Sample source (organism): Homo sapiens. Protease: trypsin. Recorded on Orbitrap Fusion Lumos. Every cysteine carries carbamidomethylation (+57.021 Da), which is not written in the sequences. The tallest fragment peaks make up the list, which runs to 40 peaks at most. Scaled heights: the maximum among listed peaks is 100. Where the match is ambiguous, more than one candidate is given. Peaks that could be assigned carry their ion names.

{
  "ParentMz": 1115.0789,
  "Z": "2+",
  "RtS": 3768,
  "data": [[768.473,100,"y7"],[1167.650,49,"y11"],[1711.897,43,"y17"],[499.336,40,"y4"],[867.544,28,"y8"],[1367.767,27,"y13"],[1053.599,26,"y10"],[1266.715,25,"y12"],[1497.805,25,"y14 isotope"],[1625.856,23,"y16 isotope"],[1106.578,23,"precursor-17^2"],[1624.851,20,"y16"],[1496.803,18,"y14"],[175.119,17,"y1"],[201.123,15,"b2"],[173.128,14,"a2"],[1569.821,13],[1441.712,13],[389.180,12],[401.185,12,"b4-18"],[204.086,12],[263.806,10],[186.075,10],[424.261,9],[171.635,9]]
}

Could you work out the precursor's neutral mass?
The m/z less the proton mass (1.00728), all multiplied by 2, is 2228.143 Da.

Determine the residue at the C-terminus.
Arginine (R).

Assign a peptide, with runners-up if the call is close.
SLMSVSGAETVNGEVPATPVKR
ID confidence: very strong
Could also be: none in contention